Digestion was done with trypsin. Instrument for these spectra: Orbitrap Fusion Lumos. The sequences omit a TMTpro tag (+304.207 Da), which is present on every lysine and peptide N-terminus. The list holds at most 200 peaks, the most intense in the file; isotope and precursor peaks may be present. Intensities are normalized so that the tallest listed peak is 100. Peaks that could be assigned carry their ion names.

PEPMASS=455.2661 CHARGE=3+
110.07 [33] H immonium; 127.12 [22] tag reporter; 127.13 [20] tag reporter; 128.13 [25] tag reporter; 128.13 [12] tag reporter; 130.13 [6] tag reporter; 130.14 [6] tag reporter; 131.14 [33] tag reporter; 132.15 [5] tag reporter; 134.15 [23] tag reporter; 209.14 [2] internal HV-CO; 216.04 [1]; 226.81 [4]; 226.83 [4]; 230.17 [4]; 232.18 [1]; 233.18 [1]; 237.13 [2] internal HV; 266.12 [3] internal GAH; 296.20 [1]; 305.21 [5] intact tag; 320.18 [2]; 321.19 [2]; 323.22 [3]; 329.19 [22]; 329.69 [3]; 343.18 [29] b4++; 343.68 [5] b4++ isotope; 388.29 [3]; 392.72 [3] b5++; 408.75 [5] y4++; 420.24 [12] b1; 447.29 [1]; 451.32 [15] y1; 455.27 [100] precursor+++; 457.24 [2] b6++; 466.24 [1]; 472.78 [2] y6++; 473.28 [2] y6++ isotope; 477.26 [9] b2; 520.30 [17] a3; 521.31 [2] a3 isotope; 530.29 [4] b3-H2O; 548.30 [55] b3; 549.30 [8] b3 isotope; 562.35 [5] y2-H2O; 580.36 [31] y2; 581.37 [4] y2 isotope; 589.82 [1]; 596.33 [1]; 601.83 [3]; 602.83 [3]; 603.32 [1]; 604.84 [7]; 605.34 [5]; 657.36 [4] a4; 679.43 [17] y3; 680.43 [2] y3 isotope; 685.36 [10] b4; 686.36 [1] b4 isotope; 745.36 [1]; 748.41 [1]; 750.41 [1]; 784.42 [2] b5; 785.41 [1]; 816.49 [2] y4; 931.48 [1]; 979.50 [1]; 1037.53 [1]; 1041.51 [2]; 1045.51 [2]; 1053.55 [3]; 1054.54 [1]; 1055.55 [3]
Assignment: N[Deamidated]GAHVEK
Reliability: 99%
Elemental formula: C47[13C]14H100N12[15N]4O18
Theoretical neutral mass: 1362.7753 Da
Matched intensity: 85%
Measured neutral mass: 1362.776 Da